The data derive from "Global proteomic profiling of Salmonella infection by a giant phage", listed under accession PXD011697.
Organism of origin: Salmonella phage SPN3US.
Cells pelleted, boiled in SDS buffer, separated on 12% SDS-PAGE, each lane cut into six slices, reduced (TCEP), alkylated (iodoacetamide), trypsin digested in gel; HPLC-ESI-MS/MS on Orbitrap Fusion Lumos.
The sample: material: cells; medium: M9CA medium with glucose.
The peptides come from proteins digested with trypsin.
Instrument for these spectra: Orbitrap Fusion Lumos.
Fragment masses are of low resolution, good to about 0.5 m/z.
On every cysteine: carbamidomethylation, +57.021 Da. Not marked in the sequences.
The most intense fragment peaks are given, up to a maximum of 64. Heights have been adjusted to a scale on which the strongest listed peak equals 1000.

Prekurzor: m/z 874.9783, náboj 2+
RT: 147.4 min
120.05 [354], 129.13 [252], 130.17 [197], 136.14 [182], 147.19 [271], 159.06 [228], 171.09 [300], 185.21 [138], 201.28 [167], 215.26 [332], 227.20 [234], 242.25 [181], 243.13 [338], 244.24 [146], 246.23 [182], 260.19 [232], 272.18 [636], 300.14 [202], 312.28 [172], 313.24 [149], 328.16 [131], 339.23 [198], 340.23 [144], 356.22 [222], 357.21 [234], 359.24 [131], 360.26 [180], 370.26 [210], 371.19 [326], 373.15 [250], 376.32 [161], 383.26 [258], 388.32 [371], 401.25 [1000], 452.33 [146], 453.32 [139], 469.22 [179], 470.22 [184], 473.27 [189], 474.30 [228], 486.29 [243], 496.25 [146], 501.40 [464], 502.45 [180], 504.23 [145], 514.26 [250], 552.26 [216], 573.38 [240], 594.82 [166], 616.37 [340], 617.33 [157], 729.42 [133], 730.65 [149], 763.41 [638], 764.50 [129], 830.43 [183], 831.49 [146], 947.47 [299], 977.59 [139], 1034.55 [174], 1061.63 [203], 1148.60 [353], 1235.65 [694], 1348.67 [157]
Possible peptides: {"TGIEISSNAIFDIQIK": "99%"}
Chemical formula: C78H129N19O26; Theoretical neutral mass: 1747.9356 Da; Precursor mass error: +3.7 ppm
What each peak is: 120.05 is imm F, 129.13 is y1-H2O, 147.19 is y1, 159.06 is b2, 243.13 is y2-NH3, 260.19 is y2, 272.18 is b3, 370.26 is y3-H2O, 371.19 is y3-NH3, 373.15 is a4, 383.26 is b4-H2O, 388.32 is y3, 401.25 is b4, 474.30 is y8++, 486.29 is a5, 496.25 is b5-H2O, 501.40 is y4, 502.45 is y4 isotope, 514.26 is b5, 573.38 is a6, 616.37 is y5, 617.33 is y5 isotope, 763.41 is y6, 764.50 is y6 isotope, 947.47 is y8, 1061.63 is y9, 1148.60 is y10, 1235.65 is y11, 1348.67 is y12